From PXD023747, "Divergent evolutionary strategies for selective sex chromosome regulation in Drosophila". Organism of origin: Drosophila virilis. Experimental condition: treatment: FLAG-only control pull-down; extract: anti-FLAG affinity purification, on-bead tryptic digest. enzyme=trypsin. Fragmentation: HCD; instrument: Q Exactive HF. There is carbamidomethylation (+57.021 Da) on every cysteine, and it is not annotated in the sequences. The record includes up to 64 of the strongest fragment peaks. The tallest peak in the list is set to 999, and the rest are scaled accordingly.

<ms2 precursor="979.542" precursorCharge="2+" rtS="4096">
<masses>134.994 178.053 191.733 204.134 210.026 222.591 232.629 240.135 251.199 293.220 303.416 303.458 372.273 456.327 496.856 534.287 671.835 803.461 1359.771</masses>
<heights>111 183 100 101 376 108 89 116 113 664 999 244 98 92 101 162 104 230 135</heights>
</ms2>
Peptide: GTVIEVNISELGLVTQTGK
Certainty: 0.60
Other contenders: none in contention
Observed mass: 1957.069 Da
Ions assigned: 204.134 y2, 534.287 y5, 803.461 y8, 1359.771 y13, 240.135 b3-H2O